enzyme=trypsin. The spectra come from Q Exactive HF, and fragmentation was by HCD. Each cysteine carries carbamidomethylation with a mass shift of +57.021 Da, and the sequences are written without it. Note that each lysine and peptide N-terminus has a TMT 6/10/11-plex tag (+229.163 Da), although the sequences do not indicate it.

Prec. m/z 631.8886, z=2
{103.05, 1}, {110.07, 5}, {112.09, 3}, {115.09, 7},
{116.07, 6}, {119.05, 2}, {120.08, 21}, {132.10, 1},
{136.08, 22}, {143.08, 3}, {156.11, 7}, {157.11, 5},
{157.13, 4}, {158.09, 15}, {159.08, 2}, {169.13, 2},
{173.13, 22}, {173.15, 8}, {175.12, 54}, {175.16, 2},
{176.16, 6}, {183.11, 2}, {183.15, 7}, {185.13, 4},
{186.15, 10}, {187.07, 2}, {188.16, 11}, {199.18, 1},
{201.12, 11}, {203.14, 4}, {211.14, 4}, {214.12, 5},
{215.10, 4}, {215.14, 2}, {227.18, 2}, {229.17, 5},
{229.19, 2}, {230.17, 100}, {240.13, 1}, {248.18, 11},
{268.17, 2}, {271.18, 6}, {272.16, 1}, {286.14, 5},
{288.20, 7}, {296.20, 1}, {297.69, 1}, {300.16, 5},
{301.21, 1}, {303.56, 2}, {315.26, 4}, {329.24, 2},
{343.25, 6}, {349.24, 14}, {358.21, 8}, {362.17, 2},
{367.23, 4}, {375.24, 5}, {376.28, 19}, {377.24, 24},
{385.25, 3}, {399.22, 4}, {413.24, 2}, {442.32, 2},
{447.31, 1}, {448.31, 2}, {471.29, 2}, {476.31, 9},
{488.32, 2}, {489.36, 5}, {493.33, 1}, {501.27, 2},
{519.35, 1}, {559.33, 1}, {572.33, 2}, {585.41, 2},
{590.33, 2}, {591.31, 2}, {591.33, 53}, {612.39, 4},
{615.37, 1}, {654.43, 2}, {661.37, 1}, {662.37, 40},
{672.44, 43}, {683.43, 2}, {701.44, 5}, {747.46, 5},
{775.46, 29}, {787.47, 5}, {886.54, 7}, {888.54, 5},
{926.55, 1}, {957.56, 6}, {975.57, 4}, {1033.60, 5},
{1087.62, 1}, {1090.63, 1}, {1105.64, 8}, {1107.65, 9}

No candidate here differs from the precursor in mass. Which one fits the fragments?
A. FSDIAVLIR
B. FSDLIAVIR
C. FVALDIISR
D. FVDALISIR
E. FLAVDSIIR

D fits best. In terms of matched b and y ions, the counts are 5 for A, 5 for B, 9 for C, 15 for D and 7 for E.

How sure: very high, 99%
Fragment matches:
230.17  cleaved tag
175.12  y1
591.33  b3
672.44  y6
662.37  b4
775.46  b5
377.24  b1
173.13  internal IS-CO
120.08  F immonium
158.09  y1-NH3
349.24  a1
201.12  internal IS
476.31  b2
358.21  y3-NH3
288.20  y2
886.54  y8
957.56  b7-H2O
271.18  y2-NH3
888.54  b6
787.47  y7
300.16  internal DAL
747.46  a5
286.14  internal VDA
157.11  y1-H2O
375.24  y3
975.57  b7
185.13  internal AL
215.10  internal VD
157.13  internal AL-CO
399.22  internal VDAL
112.09  R-NH3 immonium
385.25  internal ALIS
183.11  internal IS-H2O
187.07  internal DA
413.24  internal DALI
488.32  y4
448.31  a2
471.29  y4-NH3
227.18  internal LI
159.08  internal DA-CO
654.43  y6-H2O
199.18  internal LI-CO
301.21  y5 2+